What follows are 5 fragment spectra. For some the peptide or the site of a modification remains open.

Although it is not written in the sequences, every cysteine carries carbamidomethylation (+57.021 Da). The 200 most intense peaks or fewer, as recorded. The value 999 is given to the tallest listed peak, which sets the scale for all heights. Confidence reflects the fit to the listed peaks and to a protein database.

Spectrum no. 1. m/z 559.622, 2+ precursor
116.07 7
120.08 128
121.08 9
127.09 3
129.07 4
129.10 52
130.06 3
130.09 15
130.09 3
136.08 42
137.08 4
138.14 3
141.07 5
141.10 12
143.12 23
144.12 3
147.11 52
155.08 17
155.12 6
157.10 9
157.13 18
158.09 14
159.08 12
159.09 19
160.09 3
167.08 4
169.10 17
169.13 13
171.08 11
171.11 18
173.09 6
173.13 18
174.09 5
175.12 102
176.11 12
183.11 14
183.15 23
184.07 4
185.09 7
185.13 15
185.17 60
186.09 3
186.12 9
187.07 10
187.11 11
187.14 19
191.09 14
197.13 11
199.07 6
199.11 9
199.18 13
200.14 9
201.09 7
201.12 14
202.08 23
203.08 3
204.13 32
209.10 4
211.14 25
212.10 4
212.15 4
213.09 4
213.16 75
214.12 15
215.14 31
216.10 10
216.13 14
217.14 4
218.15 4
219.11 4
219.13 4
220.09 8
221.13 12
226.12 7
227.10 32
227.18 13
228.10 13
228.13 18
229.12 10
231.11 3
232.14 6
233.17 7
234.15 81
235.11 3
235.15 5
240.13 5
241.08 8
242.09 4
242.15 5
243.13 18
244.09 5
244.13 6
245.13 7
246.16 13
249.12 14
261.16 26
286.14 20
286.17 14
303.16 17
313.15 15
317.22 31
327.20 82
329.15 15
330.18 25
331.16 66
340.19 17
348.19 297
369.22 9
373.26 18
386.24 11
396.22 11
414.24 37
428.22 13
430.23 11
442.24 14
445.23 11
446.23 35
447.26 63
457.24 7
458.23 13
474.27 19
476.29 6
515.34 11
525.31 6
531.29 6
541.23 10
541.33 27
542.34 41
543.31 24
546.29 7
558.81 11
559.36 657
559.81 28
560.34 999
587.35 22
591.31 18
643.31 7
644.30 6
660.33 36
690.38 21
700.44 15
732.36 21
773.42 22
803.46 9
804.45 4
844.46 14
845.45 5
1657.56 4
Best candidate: no confident match
Precursor neutral mass: 1117.229 Da

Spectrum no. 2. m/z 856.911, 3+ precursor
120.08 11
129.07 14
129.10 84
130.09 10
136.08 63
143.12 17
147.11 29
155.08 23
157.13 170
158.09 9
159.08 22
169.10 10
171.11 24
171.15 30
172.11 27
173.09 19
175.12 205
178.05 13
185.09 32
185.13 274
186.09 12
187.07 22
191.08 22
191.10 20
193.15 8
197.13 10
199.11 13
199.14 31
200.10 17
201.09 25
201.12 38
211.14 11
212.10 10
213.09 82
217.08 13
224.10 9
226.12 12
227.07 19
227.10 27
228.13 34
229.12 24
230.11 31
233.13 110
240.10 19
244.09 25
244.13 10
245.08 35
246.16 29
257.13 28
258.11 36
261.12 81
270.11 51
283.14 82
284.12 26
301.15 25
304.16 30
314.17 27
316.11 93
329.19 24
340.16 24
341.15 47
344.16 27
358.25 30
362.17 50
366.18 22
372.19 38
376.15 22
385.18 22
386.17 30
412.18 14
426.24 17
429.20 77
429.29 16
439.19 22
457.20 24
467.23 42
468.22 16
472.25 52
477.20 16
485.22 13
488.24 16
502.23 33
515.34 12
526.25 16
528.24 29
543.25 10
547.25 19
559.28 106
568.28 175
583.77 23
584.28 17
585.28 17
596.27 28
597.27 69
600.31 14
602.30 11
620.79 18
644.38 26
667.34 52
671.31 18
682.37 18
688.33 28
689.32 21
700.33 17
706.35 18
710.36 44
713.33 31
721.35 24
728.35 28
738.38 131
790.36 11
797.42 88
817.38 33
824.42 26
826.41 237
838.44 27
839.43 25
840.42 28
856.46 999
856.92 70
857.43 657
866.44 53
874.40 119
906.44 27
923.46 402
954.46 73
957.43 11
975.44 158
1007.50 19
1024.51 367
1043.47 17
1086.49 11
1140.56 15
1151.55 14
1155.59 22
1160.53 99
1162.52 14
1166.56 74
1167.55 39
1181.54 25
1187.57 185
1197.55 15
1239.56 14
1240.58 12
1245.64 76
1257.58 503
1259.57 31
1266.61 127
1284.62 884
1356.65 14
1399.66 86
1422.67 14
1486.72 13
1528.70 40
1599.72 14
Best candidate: unidentified
Precursor neutral mass: 2567.711 Da

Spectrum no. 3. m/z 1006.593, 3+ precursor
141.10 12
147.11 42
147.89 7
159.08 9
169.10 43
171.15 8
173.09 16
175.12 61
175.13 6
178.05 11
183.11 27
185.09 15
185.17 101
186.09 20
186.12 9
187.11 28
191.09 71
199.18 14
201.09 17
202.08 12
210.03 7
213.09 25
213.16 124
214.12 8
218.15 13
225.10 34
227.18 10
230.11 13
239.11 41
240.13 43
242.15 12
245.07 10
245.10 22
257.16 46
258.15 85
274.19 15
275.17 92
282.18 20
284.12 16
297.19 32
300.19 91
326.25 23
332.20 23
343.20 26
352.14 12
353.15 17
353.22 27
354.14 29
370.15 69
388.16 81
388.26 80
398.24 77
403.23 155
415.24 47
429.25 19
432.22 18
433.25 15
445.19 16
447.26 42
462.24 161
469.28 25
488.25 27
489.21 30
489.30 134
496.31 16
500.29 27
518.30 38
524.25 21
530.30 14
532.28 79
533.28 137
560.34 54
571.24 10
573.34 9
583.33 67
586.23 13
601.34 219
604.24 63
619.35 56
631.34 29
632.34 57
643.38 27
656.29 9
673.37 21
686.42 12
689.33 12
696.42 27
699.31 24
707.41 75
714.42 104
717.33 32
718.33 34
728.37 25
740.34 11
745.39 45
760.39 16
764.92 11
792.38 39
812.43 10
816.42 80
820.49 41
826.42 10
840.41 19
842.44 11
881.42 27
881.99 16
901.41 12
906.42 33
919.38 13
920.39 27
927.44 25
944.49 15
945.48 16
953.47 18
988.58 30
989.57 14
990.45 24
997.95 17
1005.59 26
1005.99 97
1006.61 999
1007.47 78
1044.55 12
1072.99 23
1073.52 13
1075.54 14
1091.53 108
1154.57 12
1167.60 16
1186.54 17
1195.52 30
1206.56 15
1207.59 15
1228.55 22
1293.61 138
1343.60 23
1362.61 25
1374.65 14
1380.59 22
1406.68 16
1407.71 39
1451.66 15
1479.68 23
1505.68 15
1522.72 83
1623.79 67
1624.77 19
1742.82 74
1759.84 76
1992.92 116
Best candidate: unassigned
Precursor neutral mass: 3016.757 Da

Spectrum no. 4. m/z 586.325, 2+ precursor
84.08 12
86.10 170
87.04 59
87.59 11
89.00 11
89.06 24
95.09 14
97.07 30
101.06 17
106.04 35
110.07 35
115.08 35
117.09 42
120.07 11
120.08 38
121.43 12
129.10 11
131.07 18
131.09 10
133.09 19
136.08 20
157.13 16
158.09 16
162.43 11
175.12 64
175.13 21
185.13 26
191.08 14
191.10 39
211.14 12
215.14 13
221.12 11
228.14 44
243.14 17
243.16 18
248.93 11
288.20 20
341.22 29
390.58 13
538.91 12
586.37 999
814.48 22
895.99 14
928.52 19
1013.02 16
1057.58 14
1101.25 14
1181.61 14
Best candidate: no reliable match
Precursor neutral mass: 1170.635 Da

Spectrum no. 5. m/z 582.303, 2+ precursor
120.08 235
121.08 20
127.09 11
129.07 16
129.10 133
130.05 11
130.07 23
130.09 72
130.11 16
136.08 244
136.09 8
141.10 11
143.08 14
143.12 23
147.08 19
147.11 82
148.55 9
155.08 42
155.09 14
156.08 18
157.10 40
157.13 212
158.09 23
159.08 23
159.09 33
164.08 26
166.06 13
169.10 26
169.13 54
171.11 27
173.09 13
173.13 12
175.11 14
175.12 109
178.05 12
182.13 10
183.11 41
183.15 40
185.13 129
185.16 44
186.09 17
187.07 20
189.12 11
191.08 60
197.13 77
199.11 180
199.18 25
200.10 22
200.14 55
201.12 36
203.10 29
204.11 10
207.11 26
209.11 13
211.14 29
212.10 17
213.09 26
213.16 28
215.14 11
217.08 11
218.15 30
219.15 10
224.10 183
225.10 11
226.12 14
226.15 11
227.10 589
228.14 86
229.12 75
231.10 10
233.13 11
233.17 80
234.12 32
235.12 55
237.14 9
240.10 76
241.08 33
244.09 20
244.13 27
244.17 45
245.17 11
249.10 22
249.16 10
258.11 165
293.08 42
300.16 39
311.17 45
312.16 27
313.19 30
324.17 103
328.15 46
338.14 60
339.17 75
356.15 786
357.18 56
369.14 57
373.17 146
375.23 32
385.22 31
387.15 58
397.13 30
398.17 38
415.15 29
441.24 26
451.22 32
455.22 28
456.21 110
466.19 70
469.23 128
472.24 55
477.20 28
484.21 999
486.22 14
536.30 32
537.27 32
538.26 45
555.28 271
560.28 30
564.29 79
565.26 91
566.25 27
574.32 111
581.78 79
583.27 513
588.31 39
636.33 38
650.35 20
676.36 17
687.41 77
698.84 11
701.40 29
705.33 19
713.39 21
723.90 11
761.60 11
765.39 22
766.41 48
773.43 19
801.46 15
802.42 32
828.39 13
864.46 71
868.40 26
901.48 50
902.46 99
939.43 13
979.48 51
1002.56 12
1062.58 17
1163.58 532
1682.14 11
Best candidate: unknown
Precursor neutral mass: 1162.591 Da

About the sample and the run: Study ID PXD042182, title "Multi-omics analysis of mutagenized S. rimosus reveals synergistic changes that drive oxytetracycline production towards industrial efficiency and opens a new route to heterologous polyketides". The sample was prepared from Streptomyces rimosus subsp. rimosus. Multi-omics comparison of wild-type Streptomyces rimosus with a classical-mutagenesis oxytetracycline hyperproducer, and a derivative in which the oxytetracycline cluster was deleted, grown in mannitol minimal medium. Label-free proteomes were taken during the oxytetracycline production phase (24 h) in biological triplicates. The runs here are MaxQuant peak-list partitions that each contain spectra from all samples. The proteins were cleaved with trypsin. MS/MS acquired on Q Exactive HF. Fragment m/z values are singly charged equivalents where a charge could be assigned, and as recorded otherwise.